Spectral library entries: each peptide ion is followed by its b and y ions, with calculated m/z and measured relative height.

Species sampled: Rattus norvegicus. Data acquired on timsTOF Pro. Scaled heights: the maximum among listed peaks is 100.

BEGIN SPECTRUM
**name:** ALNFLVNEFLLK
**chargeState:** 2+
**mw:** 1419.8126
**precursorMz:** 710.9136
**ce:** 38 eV
299.1714   79.8 = b3
446.2398   69.2 = b4
520.3494   43.3 = y4
559.3239   47.1 = b5
649.3920   21.2 = y5
763.4349   42.3 = y6
862.5033   76.9 = y7
975.5873   64.4 = y8
1048.5463   30.8 = b9
1122.6558   70.2 = y9
1236.6987   100.0 = y10
END SPECTRUM

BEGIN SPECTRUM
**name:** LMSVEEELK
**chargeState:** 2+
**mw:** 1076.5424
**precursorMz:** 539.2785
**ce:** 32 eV
245.1318   36.9 = b2
260.1969   42.4 = y2
332.1638   25.0 = b3
389.2395   36.9 = y3
431.2323   46.6 = b4
518.2820   18.6 = y4
560.2748   19.1 = b5
647.3246   67.4 = y5
689.3174   20.8 = b6
746.3931   100.0 = y6
818.3600   31.8 = b7
964.4656   48.3 = y8
END SPECTRUM

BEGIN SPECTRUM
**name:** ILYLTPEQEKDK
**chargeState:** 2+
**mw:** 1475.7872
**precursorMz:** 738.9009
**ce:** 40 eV
227.1754   36.8 = b2
262.1397   10.4 = y2
390.2347   96.4 = y3
390.2387   73.6 = b3
503.3228   34.2 = b4
519.2773   21.2 = y4
604.3705   28.0 = b5
647.3359   31.1 = y5
776.3785   22.3 = y6
873.4312   100.0 = y7
974.4789   80.3 = y8
1087.5630   18.7 = y9
1087.5670   17.6 = b9
1250.6263   44.6 = y10
1363.7103   19.2 = y11
END SPECTRUM